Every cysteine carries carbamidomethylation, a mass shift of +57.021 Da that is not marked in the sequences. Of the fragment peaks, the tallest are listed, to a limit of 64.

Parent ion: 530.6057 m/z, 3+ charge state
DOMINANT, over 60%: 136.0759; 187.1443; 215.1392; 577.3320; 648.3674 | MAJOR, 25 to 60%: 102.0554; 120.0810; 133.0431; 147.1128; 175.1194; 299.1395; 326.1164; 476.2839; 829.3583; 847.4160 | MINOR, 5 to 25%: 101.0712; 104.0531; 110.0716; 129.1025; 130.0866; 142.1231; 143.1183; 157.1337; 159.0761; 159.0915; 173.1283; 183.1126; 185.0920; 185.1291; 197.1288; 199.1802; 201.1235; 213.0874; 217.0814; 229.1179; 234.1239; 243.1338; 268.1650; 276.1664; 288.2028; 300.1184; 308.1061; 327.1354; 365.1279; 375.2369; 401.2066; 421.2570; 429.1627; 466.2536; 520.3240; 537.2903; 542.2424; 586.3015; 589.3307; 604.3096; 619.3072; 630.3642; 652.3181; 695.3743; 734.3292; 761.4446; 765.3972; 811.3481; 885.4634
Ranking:
- LTADPDSEIATTSLR (99%)
Mods: none; Calculated mass: 1588.7944 Da; Mass error: +0.5 ppm; Intensity explained: 44%; Cleavages seen: 9 of 14
Explained peaks:
187.1443,a2
648.3674,y6
577.3320,y5
215.1392,b2
175.1194,y1
102.0554,immonium E
829.3583,b8
476.2839,y4
288.2028,y2
375.2369,y3
630.3642,y6-H2O
429.1627,internal PDSE
197.1288,b2-H2O
586.3015,y11-H2O^2
811.3481,b8-H2O
761.4446,y7
401.2066,b4
542.2424,internal PDSEI
300.1184,internal PDS
268.1650,b3-H2O

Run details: The specimen is from Homo sapiens. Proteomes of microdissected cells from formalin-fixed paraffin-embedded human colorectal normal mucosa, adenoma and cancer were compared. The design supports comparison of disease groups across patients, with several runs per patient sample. The sample: material: colorectal tissue, microdissected cells (FFPE); clinical group: cancer. Proteolysis was carried out with trypsin. Ions fragmented via HCD.